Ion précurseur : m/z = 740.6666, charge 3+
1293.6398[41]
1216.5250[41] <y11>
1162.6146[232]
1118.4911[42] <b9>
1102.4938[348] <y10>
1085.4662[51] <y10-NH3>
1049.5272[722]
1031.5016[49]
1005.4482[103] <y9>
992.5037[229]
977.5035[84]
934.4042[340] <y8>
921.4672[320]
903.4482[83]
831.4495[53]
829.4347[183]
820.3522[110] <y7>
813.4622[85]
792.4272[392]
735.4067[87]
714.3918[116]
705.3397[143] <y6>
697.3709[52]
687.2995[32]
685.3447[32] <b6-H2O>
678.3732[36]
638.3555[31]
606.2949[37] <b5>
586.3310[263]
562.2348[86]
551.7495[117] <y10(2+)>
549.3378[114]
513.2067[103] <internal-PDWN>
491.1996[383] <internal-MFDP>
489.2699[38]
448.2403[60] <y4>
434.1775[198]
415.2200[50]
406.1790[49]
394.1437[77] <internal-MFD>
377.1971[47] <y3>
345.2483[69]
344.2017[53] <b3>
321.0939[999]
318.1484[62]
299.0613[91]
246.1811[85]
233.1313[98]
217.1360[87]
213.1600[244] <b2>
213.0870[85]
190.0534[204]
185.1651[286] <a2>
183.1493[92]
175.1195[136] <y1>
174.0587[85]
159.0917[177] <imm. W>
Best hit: LVMFDPDWNPANDEQAMAR
Confidence in the match: very strong
Modified residues: none
Molecular formula: C96H142N26O31S2
Calculated mass: 2218.9776 Da
Mass error: +0.2 ppm
Backbone bonds with an ion: 12 of 18
Protein match: DNA repair and recombination protein RAD54-like (Rad54l, P70270)
Protein positions: 588-606

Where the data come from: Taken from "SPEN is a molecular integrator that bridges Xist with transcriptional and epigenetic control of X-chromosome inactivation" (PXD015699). Organism: Mus musculus. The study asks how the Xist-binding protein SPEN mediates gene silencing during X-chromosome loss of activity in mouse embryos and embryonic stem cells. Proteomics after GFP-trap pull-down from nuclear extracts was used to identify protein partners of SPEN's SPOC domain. The sample: material: nuclear extract; extract: GFP-trap immunoprecipitate. Cleaved with trypsin. For these measurements the instrument was Q Exactive HF-X and fragmentation was done by HCD.